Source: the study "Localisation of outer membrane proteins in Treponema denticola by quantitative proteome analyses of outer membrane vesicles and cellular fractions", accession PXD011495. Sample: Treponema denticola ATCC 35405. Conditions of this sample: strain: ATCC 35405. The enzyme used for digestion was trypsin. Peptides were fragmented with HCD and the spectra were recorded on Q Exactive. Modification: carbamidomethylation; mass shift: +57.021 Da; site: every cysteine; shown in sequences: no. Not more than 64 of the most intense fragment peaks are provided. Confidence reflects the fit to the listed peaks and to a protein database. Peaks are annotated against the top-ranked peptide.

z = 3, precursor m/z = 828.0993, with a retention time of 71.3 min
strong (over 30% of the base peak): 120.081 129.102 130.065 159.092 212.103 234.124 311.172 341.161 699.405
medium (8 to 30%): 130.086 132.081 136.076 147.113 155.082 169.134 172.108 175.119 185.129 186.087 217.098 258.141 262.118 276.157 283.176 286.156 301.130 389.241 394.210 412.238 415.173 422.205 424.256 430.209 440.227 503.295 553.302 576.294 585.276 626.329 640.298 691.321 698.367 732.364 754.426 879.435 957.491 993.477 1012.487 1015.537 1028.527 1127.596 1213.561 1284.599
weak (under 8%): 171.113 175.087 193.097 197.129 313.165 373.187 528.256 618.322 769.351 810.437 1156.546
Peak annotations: 147.11 y1, 276.16 y2, 389.24 y3, 699.41 y6, 957.49 y8, 1028.53 y9, 1127.60 y10, 698.37 y18(3+), 262.12 b2, 576.29 b4, 691.32 b5, 1015.54 b8, 129.10 y1-18, 130.09 y1-17, 810.44 y7-18, 373.19 b3-17, 234.12 a2, 311.17 internal PNV, 341.16 internal PGW, 424.26 internal PNVI, 430.21 internal KWD, 440.23 internal VPGW, 553.30 internal PNVIE, 120.08 F immonium, 159.09 W immonium
Rank 1: NFKWDKPVPGWVAEEPNVIEK
Probability correct: 99%
Modifications: none; Elemental formula: C117H172N28O32; Theoretical neutral mass: 2481.2692 Da; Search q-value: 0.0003; Source protein: Lipoprotein (TDE_0731, Q73PR5); Location: 45-65; Order not shown by the fragments: N1-F2, K6-V8, P9-W11, P16-V18